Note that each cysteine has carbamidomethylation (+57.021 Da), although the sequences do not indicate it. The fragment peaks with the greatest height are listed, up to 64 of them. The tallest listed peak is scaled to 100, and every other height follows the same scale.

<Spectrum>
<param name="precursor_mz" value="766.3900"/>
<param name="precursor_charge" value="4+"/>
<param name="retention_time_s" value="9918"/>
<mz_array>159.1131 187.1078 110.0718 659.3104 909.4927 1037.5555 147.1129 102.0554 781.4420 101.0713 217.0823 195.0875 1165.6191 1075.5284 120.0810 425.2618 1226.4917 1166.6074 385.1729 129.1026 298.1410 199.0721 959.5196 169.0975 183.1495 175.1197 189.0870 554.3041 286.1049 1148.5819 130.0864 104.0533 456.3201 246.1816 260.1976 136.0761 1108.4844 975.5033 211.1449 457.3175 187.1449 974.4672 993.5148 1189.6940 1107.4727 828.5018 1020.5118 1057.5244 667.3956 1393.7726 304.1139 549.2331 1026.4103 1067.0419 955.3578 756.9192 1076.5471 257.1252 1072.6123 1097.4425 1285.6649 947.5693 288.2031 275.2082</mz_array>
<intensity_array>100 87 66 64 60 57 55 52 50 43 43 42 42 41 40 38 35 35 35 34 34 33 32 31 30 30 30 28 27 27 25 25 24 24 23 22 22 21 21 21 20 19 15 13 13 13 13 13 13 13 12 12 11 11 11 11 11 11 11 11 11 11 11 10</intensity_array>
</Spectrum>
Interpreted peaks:
* 159.1131 = a2
* 187.1078 = b2
* 110.0718 = imm H
* 909.4927 = y7
* 1037.5555 = y8
* 102.0554 = imm E
* 781.4420 = y6
* 101.0713 = imm Q
* 217.0823 = SE internal
* 1165.6191 = y9
* 120.0810 = imm F
* 425.2618 = y3
* 385.1729 = b4-18
* 298.1410 = b3-18
* 199.0721 = SE-18 internal
* 169.0975 = b2-18
* 175.1197 = y1
* 189.0870 = SE-28 internal
* 554.3041 = y4
* 286.1049 = SES-18 internal
* 1148.5819 = y9-17
* 993.5148 = y16^2
* 1020.5118 = y8-17
* 667.3956 = y5
* 304.1139 = SES internal
* 1067.0419 = y17^2
* 257.1252 = QQ internal
* 288.2031 = y2
Possible sequences:
- VSESVNNSIFHQ[Deamidated]IAEQLQQQNLEHLR 0.30
- VSESVNNSIFHQIAEQ[Deamidated]LQQQNLEHLR 0.30
- VSESVNN[Deamidated]SIFHQIAEQLQQQNLEHLR 0.15
- VSESVN[Deamidated]NSIFHQIAEQLQQQNLEHLR 0.10
Source protein: SR-related and CTD-associated factor 8 (SCAF8, Q9UPN6)
Position in protein: 291-316
Protein's organism: Homo sapiens
Measured neutral mass: 3061.531 Da

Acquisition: Source species: Homo sapiens. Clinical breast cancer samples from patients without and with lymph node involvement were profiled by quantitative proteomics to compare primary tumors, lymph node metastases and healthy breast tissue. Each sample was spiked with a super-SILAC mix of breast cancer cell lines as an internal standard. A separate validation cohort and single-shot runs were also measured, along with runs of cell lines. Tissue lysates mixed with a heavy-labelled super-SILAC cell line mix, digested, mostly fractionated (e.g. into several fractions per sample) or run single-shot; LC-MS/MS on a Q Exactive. Recorded for this sample: material: cell line. MS2 fragmentation method: HCD.